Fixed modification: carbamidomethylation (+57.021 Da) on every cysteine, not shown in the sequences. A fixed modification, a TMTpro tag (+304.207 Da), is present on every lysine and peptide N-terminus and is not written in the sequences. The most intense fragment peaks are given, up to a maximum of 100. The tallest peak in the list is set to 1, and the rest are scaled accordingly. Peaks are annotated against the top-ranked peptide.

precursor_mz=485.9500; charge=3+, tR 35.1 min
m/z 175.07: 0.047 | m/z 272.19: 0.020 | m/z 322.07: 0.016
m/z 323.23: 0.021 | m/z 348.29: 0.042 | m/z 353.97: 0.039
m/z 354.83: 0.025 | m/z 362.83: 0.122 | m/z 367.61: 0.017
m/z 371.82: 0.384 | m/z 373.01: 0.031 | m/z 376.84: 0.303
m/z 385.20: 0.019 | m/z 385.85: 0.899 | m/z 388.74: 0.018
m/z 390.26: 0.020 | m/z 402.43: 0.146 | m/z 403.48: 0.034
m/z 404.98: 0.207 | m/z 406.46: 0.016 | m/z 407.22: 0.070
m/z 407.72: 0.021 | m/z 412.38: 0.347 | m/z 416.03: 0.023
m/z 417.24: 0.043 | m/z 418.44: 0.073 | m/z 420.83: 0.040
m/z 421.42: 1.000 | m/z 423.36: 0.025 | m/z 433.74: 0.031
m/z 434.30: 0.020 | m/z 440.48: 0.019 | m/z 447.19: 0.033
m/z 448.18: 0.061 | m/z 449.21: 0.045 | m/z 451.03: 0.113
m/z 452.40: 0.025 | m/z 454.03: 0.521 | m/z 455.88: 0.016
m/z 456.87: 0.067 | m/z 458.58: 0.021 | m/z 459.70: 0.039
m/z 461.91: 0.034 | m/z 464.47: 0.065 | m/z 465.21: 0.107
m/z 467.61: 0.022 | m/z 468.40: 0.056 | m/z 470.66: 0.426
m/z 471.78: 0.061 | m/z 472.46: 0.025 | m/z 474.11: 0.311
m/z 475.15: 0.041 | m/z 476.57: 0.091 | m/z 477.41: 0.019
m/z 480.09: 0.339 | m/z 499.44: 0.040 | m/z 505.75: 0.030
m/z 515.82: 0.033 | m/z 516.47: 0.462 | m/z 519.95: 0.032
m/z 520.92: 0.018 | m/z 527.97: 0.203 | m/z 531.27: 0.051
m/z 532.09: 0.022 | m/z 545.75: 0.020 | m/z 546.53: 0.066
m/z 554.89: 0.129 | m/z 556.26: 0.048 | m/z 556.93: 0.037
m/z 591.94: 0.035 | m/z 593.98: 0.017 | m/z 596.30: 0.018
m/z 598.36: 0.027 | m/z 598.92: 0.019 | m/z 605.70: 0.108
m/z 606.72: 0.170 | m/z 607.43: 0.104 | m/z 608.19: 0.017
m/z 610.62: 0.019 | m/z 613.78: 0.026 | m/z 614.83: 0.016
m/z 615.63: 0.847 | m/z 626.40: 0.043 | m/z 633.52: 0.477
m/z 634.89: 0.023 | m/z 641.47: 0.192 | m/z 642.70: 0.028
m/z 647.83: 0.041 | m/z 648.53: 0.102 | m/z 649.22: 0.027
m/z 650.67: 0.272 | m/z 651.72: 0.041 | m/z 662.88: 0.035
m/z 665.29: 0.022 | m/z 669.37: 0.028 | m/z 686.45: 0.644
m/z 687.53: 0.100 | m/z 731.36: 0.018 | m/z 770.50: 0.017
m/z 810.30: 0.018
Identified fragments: 421.42 b6^2, 385.85 b5^2, 615.63 y6, 686.45 y7, 633.52 b4, 516.47 y5, 412.38 y8^2, 480.09 precursor-H2O^3, 527.97 b8^2, 641.47 b11^2, 402.43 y4, 687.53 y7 iso1, 418.44 b1, 546.53 b3, 499.44 y5-NH3, 403.48 y4 iso1
Candidate peptides: {"IAGSHAVNGVAR": "99%"}
Calculated monoisotopic mass: 1454.8279 Da; Precursor mass error: +0.2 ppm; Explained intensity: 51%; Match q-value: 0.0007; Measured neutral mass: 1454.828 Da; Termini: one end was not made by the enzyme; Order taken from the database: A2-G3, G9-A11

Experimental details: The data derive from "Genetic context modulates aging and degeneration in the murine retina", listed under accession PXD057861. Sample species: Mus musculus. Sample conditions: material: retina; mixed conditions: nine mouse strains at 4, 12 and 18 months, both sexes, plus pooled carrier channel. The digest was prepared with trypsin. Data were collected with CID fragmentation on Orbitrap Eclipse. Fragment tolerance: 0.5 m/z.